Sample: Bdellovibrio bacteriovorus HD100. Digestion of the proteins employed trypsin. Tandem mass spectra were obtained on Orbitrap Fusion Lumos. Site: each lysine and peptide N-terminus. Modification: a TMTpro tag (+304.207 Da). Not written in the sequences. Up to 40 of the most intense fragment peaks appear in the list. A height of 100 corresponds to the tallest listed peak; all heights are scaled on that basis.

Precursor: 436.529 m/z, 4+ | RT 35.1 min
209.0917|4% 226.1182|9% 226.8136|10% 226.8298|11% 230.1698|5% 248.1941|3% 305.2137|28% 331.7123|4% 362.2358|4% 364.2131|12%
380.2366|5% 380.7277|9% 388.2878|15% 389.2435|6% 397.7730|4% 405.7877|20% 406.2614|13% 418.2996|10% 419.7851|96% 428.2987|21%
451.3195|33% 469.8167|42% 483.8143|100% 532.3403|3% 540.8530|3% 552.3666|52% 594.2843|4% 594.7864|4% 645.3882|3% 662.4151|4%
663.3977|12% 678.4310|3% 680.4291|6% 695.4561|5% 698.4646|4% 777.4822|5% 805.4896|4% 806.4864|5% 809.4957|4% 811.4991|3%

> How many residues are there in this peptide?
7 residues.

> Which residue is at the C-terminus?
Lysine [K].

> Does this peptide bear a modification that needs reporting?
None.

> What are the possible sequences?
  TKQPQTK (prob. 99%)

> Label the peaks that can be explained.
226.1182 internal-QP | 305.2137 whole tag | 331.7123 y3-H2O++ | 380.2366 y4-H2O++ | 380.7277 y4-NH3++ | 389.2435 y4++ | 406.2614 b1 | 419.7851 b2++ | 451.3195 y1 | 483.8143 b3++ | 532.3403 b4++ | 552.3666 y2 | 662.4151 y3-H2O | 663.3977 y3-NH3 | 680.4291 y3 | 777.4822 y4

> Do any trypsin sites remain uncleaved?
Missed after K2; count 1.

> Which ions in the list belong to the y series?
y1, y2, y3 and y4.

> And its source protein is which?
Coproporphyrinogen-III oxidase (hemN, Q6MHT5), residues 437 to 443.

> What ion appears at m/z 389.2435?
The signal at m/z 389.2435 corresponds to y4++, namely the last 4 residues (PQTK), charge 2+.